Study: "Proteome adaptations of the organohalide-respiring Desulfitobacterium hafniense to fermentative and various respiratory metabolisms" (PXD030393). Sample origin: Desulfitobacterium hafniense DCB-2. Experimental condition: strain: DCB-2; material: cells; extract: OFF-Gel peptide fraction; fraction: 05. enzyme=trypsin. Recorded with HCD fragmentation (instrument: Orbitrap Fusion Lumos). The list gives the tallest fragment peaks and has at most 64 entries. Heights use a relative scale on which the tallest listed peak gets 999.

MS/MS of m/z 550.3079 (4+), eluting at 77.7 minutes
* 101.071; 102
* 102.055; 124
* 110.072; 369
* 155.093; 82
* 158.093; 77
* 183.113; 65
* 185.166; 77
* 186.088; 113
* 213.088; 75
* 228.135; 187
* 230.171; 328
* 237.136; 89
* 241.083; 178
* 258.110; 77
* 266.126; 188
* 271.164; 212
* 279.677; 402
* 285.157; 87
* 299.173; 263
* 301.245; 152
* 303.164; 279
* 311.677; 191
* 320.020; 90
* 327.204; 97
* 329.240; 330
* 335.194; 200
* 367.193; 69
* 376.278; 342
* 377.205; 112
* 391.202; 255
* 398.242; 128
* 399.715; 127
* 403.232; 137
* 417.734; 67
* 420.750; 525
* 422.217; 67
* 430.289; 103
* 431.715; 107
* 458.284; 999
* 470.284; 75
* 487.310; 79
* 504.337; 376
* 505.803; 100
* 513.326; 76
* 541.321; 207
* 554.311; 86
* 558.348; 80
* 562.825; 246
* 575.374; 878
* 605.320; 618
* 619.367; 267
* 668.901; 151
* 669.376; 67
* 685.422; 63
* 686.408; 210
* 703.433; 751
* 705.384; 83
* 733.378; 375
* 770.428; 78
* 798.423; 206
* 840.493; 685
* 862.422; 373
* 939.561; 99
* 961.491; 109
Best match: (tmt)-VEM(ox)QEVINAVHQAQK(tmt)
Conf.: very strong
Alternatives: n/a
Modified residues: a TMT 6/10/11-plex tag on the N-terminus, oxidation on M3 and a TMT 6/10/11-plex tag on K15
Calculated monoisotopic mass: 2197.1931 Da
Precursor mass error: +4.3 ppm
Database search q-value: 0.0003
From protein: Nucleotide-binding protein Dhaf_3127 (Dhaf_3127, B8G089)
Protein positions: 13-27
Organism: Desulfitobacterium hafniense
Residues the ladder does not order: none
Assignments: y1 +K(tmt) 376.28, y2 +Q 504.34, y3 +A 575.37, y4 +Q 703.43, y5 +H 840.49, y5++ 420.75, y6 +V 939.56, y6++ 470.28, y7++ +A 505.80, y8++ +N 562.83, y9++ +I 619.37, y10++ +V 668.90, b1 +(tmt)-V 329.24, b2 +E 458.28, b3 +M(ox) 605.32, b4 +Q 733.38, b5 +E 862.42, b6 +V 961.49, y2-NH3 487.31, y3-NH3 558.35, y3-NH3++ 279.68, y4-H2O 685.42, y4-NH3 686.41, y8-NH3++ 554.31, b3-CH4SO 541.32, b4-CH4SO 669.38, b5-CH4SO 798.42, a1 301.25, a2 430.29, a4 705.38, int. NA-CO 158.09, int. NA 186.09, int. IN 228.14, int. VH 237.14, int. QE 258.11, int. HQ 266.13, int. NAV 285.16, int. INA 299.17, int. VIN 327.20, int. VINA 398.24, int. NAVH 422.22, immonium Q 101.07, immonium E 102.06, immonium H 110.07, cleaved tag 230.17